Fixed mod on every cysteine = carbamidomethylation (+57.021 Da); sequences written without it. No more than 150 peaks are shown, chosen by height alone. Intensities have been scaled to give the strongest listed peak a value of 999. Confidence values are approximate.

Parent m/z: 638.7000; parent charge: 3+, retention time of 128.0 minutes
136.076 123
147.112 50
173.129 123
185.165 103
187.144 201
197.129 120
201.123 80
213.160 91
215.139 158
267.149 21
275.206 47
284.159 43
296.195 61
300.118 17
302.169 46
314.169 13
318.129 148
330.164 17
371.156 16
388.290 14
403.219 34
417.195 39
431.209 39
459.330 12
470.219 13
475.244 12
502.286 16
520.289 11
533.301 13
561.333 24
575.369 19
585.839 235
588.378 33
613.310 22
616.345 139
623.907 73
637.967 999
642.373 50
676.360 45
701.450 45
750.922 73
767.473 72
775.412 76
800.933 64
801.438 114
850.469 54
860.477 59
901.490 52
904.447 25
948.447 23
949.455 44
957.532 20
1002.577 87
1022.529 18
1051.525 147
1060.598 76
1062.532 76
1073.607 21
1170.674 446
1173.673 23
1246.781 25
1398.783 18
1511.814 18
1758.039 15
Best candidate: ITVTTDLPASDVLEALKK
Posterior probability: 99%
Modified residues: none | Formula: C85H148N20O29 | Calculated monoisotopic mass: 1913.0721 Da | Precursor mass error: +3.2 ppm | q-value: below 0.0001 | From protein: Copper transport protein ATOX1 (cuc-1, G5EE41) | Position in protein: 43-60 | Species: Caenorhabditis elegans | Neutral mass: 1913.078 Da | Residues the ladder does not order: I1-T2, S10-V12
Interpreted peaks: 147.112 y1 | 173.129 int TV-CO | 185.165 int VL-CO | 187.144 a2 | 197.129 b2-H2O | 201.123 int TV | 213.160 int VL | 215.139 b2 | 275.206 y2 | 284.159 int TVT-H2O | 296.195 b3-H2O | 300.118 int TTD-H2O | 302.169 int TVT | 314.169 int LEA | 318.129 int TTD | 330.164 int TDL | 371.156 int PASD | 388.290 y3 | 403.219 int TVTT | 417.195 int VTTD | 431.209 int TTDL | 459.330 y4 | 470.219 int PASDV | 585.839 y11^2 | 588.378 y5 | 613.310 b6-H2O | 642.373 y12^2 | 701.450 y6 | 800.933 y15^2 | 801.438 y15^2 M+1 | 850.469 y16^2 | 957.532 prec^2 | 1002.577 y9 | 1073.607 y10 | 1170.674 y11 | 1398.783 y13

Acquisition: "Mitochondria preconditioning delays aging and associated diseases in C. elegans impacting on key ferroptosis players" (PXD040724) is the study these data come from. Origin (species): Caenorhabditis elegans. About 4000 worms per sample lysed with a TissueLyser II, in-solution tryptic digestion, micro-SPE clean-up, LC-MS/MS on a Q Exactive. The sample: material: whole worms; extract: tryptic digest of worm lysate. enzyme=trypsin. Acquisition was done on Q Exactive.